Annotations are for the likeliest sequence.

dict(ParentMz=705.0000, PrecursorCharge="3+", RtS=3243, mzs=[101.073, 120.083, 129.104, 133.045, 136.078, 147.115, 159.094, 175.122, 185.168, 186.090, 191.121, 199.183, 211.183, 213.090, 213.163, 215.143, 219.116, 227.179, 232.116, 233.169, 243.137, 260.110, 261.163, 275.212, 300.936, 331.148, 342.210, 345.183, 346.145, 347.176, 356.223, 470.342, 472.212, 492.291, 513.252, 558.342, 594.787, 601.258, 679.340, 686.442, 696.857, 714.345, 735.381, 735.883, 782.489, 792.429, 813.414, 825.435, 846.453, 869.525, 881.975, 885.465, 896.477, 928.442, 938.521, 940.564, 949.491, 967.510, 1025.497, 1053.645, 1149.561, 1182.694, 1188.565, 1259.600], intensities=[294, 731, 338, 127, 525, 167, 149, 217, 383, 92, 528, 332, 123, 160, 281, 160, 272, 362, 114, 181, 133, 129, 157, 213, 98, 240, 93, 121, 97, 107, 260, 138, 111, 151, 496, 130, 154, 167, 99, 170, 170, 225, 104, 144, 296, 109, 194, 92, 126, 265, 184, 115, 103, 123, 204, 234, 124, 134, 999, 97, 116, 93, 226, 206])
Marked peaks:
y1 +R	175.122
y3 +C[+57.0215]H	472.212
y4 +E	601.258
y5 +L	714.345
y6 +V	813.414
y7 +D	928.442
y8 +P	1025.497
y8^2+	513.252
y9 +Y	1188.565
y9^2+	594.787
y10 +A	1259.600
b2 +AF	219.116
b3 +Q	347.176
a2	191.121
internal C[+57.0215]VA	331.148
internal VLE	342.210
immonium Q	101.073
immonium F	120.083
immonium C(cam)	133.045
immonium Y	136.078
Leading candidate: AFQTFC[+57.0215]VAYPDVLEC[+57.0215]HR
How sure: 0.99
Modified residues: carbamidomethylation on C6 and carbamidomethylation on C15
Error: +10.6 ppm
Intensity explained: 45%
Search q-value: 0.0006
Neutral mass: 2111.978 Da
Order not fixed by the main ion series: A1-F2, T4-V7, C15-H16
Probable co-eluting peptide: LLELASPSQPLLK, 2+, precursor 704.93. Ions: y1 147.115, b2 227.179, b3 356.223, y4 470.342, y7 782.489, y8 869.525, y9 940.564, y10 1053.645, y11 1182.694

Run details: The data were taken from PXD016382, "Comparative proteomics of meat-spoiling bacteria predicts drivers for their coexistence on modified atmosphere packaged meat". The sample: material: bacterial cells; medium: meat simulation medium; time: exponential growth phase. Digestion protease: trypsin. Fragmentation by HCD; spectra measured on Q Exactive HF-X.